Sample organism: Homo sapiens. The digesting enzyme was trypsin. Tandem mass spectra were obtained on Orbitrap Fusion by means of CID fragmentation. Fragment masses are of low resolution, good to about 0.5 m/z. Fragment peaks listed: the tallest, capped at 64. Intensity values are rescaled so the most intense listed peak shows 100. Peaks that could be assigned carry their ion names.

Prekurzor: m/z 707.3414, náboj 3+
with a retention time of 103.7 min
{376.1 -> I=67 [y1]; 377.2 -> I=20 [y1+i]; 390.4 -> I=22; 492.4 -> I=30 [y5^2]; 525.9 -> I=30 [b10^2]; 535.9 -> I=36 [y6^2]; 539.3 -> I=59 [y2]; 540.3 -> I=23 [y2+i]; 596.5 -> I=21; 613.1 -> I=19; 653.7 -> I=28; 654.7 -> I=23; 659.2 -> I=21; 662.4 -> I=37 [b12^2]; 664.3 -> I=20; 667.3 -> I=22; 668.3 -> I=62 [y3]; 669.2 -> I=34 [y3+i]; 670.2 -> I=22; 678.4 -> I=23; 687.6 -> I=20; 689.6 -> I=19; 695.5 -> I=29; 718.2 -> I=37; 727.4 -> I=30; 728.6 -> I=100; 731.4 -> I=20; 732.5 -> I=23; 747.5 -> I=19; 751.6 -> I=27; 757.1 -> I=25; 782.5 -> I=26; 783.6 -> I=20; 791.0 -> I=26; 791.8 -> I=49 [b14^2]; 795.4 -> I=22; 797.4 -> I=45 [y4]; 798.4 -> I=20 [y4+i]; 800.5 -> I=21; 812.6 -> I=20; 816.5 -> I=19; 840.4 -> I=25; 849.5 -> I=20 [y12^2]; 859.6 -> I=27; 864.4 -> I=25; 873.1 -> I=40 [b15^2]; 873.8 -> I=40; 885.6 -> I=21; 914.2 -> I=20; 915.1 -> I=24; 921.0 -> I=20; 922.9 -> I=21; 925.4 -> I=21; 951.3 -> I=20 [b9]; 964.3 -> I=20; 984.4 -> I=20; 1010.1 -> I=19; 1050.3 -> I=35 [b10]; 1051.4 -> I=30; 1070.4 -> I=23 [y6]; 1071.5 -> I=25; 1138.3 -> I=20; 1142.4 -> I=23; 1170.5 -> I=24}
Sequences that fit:
1. GHDLNEDGLVSWEEYK[TMT6plex] 99%
Modified residues: a TMT 6/10/11-plex tag on K16 | Elemental formula: C91[13C]4H139N22[15N]O32 | Calculated mass: 2119.0061 Da | Mass error: -1.8 ppm | Bond coverage: 8 of 15 | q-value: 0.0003 | Observed mass: 2119.002 Da | Stretches of unproven order: G1-L4, N5-L9